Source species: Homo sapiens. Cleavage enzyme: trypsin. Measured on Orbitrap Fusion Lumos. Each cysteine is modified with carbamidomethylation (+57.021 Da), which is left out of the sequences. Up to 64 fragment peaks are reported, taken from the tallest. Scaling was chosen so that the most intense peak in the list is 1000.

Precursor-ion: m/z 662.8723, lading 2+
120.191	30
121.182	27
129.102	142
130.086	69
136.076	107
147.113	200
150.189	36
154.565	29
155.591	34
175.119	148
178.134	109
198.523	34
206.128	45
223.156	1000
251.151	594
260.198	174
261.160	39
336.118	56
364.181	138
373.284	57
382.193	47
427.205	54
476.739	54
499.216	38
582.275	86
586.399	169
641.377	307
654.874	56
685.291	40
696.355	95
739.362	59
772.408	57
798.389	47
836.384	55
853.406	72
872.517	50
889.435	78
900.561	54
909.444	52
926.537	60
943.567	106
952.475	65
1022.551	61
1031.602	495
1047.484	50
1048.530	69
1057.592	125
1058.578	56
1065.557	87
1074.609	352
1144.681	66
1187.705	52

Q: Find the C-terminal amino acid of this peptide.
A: It is lysine (K).

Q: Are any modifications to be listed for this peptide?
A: Yes. Modification(s): citrullination on R6.

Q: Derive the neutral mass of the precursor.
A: 1323.730 Da, obtained as 2 × (m/z − 1.00728).

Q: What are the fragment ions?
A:
  147.113 y1 +K
  260.198 y2 +L
  373.284 y3 +L
  586.399 y5 +NV
  872.517 y7 +ER(cit)
  943.567 y8 +A
  1074.609 y9 +M
  1187.705 y10 +I
  251.151 b2 +HI
  382.193 b3 +M
  582.275 b5 +AE
  739.362 b6 +R(cit)
  853.406 b7 +N
  427.205 b7²⁺
  952.475 b8 +V
  476.739 b8²⁺
  1065.557 b9 +L
  129.102 y1-H2O
  130.086 y1-NH3
  926.537 y8-NH3
  1057.592 y9-NH3
  364.181 b3-H2O
  836.384 b7-NH3
  1048.530 b9-NH3
  223.156 a2

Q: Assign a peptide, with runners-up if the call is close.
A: HIMAER(cit)NVLLK
Confidence: 85%
Next best: HIMAERN(deam)VLLK [5%]
These differ only in where the modification sits.

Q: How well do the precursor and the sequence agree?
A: The calculated m/z is 662.8739, so the error is -2.4 ppm.

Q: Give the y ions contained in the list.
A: y1, y2, y3, y5, y7, y8, y9 and y10.

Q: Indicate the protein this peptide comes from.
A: Serine/threonine-protein kinase Sgk3 (SGK3, Q96BR1), residues 206 to 216.

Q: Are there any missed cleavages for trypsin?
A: No missed sites.